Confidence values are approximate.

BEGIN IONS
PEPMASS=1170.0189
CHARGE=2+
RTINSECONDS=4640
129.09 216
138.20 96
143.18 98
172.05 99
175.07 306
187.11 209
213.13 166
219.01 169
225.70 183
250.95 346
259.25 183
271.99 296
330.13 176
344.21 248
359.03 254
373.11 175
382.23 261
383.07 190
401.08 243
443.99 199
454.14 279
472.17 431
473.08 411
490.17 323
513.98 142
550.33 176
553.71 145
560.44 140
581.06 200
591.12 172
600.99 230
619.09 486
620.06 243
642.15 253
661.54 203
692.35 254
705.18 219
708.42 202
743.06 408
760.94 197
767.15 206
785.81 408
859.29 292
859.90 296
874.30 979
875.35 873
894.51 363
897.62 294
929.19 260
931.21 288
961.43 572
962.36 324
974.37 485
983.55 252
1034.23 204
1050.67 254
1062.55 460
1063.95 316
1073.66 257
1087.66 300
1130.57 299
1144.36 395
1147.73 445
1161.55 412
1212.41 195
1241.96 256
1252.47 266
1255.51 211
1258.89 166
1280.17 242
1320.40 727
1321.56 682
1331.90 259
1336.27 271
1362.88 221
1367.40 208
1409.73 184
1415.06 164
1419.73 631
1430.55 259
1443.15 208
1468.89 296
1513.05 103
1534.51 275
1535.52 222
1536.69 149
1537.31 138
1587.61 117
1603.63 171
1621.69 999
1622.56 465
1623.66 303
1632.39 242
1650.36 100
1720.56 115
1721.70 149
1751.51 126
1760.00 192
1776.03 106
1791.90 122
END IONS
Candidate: AAEEAFVSDVEETSPGTEWER
Posterior probability: 98%
Competing matches: none in contention
Modified residues: none
Error: -0.2 ppm
Share of listed intensity explained: 35%
Backbone bonds with an ion: 13 of 20
Measured neutral mass: 2338.023 Da
Stretches of unproven order: F6-V7, P15-E18, W19-E20
Annotation: b(2) = 143.18, y(1) = 175.07, b(3) = 271.99, a(4) = 373.11, b(4) = 401.08, b(5)-H2O = 454.14, b(5) = 472.17, y(3) = 490.17, a(6) = 591.12, b(6) or y(4) = 619.09, y(7) = 874.30, y(8) = 961.43, y(8) isotope = 962.36, y(9) = 1062.55, b(11)-H2O = 1130.57, y(11) = 1320.40, y(11) isotope = 1321.56, y(12) = 1419.73, y(13) = 1534.51, y(13) isotope = 1535.52, y(14)-H2O = 1603.63, y(14) = 1621.69, y(14) isotope = 1622.56, y(15) or b(17) = 1720.56

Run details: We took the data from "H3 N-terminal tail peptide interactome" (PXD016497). The sample material stems from Xenopus laevis. Sample conditions: material: egg extract; extract: biotinylated H3.3 N-terminal tail peptide pull-down, streptavidin beads. Cleavage enzyme: trypsin. Instrument: Orbitrap Fusion; fragmentation: HCD. Fragment masses are of low resolution, good to about 0.5 m/z.